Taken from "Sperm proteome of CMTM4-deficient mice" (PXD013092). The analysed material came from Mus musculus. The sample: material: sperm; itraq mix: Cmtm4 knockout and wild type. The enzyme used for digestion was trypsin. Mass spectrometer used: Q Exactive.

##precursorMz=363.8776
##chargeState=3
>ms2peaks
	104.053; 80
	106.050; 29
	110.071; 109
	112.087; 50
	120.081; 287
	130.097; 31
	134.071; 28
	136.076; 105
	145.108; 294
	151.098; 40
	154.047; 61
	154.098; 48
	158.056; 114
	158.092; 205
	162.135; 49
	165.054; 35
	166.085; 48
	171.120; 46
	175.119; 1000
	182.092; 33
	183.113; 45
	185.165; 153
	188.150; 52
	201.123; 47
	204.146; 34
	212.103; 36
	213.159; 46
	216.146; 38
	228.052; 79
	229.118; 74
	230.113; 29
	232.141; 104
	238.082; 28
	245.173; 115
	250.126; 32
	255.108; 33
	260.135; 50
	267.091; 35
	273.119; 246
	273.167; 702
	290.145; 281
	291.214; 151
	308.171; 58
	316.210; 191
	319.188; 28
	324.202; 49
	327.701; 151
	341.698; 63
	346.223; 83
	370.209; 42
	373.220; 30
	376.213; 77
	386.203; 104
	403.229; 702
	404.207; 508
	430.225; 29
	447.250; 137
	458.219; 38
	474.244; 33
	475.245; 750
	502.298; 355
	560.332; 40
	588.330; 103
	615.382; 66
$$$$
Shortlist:
1. [+144.1021]-QMALVLDR (secure)
Molecular formula: C44[13C]3H84N13[15N]O13S
Explained intensity: 69%
Bonds covered: 7 of 7
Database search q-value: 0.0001
Protein match: Triokinase/FMN cyclase (Tkfc, Q8VC30)
Protein's organism: Mus musculus
Measured neutral mass: 1088.611 Da
Order not fixed by the main ion series: none
Peak annotations: 104.053 is imm. M; 112.087 is imm. R-NH3; 145.108 is cleaved tag; 158.092 is y1-NH3; 175.119 is y1; 185.165 is internal-LV-CO; 201.123 is internal-LD-CO; 213.159 is internal-LV; 229.118 is internal-LD; 245.173 is a1; 273.119 is y2-NH3; 273.167 is b1; 290.145 is y2; 376.213 is a2; 403.229 is y3; 404.207 is b2; 447.250 is a3; 458.219 is b3-NH3; 475.245 is b3; 502.298 is y4; 560.332 is a4; 588.330 is b4; 615.382 is y5